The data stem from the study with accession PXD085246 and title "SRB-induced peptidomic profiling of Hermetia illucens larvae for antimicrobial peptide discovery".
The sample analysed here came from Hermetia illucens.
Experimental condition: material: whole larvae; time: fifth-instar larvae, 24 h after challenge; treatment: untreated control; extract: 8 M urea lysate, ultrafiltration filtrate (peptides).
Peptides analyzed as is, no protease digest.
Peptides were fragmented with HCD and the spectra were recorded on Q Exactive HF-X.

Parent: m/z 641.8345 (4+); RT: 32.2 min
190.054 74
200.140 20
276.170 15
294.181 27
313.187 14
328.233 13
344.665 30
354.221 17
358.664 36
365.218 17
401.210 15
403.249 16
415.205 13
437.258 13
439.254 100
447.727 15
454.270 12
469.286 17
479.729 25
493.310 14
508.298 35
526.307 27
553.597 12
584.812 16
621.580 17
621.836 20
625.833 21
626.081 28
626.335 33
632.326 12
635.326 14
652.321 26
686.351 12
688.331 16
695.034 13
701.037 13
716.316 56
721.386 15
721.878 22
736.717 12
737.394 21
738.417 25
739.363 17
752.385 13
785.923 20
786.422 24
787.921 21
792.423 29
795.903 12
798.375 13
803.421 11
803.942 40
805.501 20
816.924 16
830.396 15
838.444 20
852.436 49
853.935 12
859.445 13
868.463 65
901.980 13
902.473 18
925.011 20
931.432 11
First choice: [+42.0106]-M[+15.9949]FKNHLEMIGRNETPSKKAKF - 99%
PTMs: acetylation on the N-terminus and oxidation on M1; Precursor mass error: +1.9 ppm; Explained intensity: 45%; Protein match: Myofilin (HERILL_LOCUS15006, A0A7R8V4S6); Position in protein: 1-21; Organism: Hermetia illucens
Labelled peaks:
190.054 74 b1
200.140 20 n/a
276.170 15 y2-H2O
294.181 27 y2
313.187 14 int(PSK)
328.233 13 int(KKA)
344.665 30 n/a
354.221 17 n/a
358.664 36 b5 2+
365.218 17 y3
401.210 15 n/a
403.249 16 y7 2+
415.205 13 b6 2+
437.258 13 n/a
439.254 100 n/a
447.727 15 n/a
454.270 12 n/a
469.286 17 n/a
479.729 25 b7 2+
493.310 14 y4
508.298 35 n/a
526.307 27 n/a
553.597 12 b13 3+
584.812 16 n/a
621.580 17 n/a
621.836 20 n/a
625.833 21 prec-CH4SO 4+
626.081 28 prec-CH4SO 4+ isotope
626.335 33 prec-CH4SO 4+ 2nd isotope
632.326 12 n/a
635.326 14 n/a
652.321 26 b5-CH4SO
686.351 12 n/a
688.331 16 n/a
695.034 13 n/a
701.037 13 n/a
716.316 56 b5
721.386 15 n/a
721.878 22 n/a
736.717 12 n/a
737.394 21 n/a
738.417 25 y13 2+
739.363 17 n/a
752.385 13 n/a
785.923 20 n/a
786.422 24 n/a
787.921 21 n/a
792.423 29 y20 3+
795.903 12 n/a
798.375 13 n/a
803.421 11 n/a
803.942 40 y14 2+
805.501 20 y7
816.924 16 n/a
830.396 15 n/a
838.444 20 n/a
852.436 49 n/a
853.935 12 n/a
859.445 13 y15-H2O 2+
868.463 65 y15 2+
901.980 13 n/a
902.473 18 n/a
925.011 20 y16 2+
931.432 11 n/a